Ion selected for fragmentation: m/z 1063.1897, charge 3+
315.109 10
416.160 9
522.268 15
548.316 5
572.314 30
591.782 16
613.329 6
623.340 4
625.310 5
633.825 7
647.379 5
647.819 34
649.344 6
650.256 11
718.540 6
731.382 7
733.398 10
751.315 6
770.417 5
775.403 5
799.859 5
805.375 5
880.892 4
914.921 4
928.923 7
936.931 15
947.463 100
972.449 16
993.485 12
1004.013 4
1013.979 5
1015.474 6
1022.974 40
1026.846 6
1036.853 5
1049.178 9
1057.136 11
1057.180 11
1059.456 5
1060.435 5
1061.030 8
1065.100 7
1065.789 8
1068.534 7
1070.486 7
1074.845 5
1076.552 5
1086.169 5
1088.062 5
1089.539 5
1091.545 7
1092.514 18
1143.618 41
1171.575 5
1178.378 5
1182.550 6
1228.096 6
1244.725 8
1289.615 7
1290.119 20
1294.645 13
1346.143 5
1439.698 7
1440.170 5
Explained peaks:
* 315.109 = internal PGC[+57.0215]
* 416.160 = internal PGC[+57.0215]T
* 522.268 = b5
* 572.314 = y11 2+
* 647.819 = b12 2+
* 649.344 = y13-H2O 2+
* 650.256 = internal PGC[+57.0215]TYA
* 731.382 = y14-NH3 2+
* 733.398 = y7
* 936.931 = b17 2+
* 947.463 = y18 2+
* 972.449 = b18 2+
* 1004.013 = y19 2+
* 1013.979 = b19-H2O 2+
* 1022.974 = b19 2+
* 1057.180 = precursor-H2O 3+
* 1061.030 = y20 2+
* 1089.539 = y21 2+
* 1143.618 = y11
* 1228.096 = b23 2+
* 1294.645 = b12
First choice: GLHVDPIDYGNIPGC[+57.0215]TYATPEIASVGLTEK (prob. 0.45); alternatively GLHVDPLDYGNIPGC[+57.0215]TYATPEIASVGLTEK (prob. 0.45)
I/L variants: identical fragment masses.
Observed mass: 3186.547 Da

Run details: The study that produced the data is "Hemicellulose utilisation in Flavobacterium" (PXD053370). This one is from Flavobacterium sp. F52. Experimental condition: strain: DSM2064 (UW101); material: whole cells; medium: minimal A medium with xyloglucan. The sample was digested using trypsin. Which instrument? Orbitrap Fusion.